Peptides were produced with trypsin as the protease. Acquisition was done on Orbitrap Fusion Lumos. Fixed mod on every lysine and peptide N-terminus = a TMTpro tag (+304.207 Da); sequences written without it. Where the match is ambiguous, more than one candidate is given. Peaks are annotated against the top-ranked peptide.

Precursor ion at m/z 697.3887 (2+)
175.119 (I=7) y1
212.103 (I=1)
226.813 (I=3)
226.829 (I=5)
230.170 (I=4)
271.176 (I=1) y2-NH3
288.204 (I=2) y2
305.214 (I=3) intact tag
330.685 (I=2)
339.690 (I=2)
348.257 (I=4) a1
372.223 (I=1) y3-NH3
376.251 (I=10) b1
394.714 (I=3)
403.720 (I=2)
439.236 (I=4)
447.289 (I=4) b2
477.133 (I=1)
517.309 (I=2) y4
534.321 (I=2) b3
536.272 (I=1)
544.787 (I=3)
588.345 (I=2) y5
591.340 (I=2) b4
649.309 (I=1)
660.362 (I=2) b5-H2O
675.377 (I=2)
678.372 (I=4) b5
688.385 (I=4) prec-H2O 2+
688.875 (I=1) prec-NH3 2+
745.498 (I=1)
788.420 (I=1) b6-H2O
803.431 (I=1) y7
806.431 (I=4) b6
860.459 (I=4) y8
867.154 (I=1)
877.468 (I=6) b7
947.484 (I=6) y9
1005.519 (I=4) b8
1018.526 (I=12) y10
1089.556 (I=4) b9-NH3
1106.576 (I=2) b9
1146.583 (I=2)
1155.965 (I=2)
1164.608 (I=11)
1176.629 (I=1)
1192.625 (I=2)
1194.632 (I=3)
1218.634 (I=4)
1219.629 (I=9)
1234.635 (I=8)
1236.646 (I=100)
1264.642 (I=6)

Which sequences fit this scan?
AASGSQAQTLR 99%

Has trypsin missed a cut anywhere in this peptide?
None.

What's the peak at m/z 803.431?
The ion at m/z 803.431 is y7, corresponding to the last 7 residues (SQAQTLR), charge 1+.

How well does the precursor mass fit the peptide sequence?
The theoretical m/z is 697.3896, which gives an error of -1.2 ppm.